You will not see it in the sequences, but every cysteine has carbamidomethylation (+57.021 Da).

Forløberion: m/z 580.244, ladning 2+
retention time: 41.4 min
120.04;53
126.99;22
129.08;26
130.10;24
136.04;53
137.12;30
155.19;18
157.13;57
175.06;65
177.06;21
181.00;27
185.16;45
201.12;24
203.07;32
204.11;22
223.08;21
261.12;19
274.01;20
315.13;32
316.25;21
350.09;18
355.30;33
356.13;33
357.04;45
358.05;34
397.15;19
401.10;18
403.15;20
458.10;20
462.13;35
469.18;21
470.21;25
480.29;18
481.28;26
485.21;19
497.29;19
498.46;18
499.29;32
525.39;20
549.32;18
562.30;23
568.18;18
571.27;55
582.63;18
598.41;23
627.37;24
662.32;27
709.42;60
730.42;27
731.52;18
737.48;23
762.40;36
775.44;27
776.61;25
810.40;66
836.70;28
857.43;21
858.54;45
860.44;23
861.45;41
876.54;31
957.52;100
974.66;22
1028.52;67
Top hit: MAFTCSFCK(+8.01), probability 99%
Modified residues: a heavy SILAC label on K9; Calculated mass: 1158.4752 Da; Backbone bonds with an ion: 8 of 8; Protein: DBIRD complex subunit ZNF326 (ZNF326, Q5BKZ1); Location: 310-318; Residues whose order the peaks leave open: none
Fragment assignments: 120.04 is immonium F | 155.19 is y1 | 175.06 is a2 | 185.16 is b2-H2O | 203.07 is b2 | 315.13 is y2 | 350.09 is b3 | 355.30 is y5 2+ | 462.13 is y3 | 549.32 is y4 | 571.27 is parent-H2O 2+ | 709.42 is y5 | 810.40 is y6 | 957.52 is y7 | 1028.52 is y8

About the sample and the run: Source organism: Homo sapiens. Sample conditions: strain: HEK293 Flp-In T-REx; material: whole cell lysate; medium: SILAC DMEM high glucose with 10% dialyzed FBS; time: 72 h after siRNA transfection; silac mix: TRABD siRNA versus non-targeting siRNA. Enzyme: trypsin. The instrument in this experiment was Orbitrap Ascend; ions were fragmented by HCD. Fragment masses are of low resolution, good to about 0.5 m/z.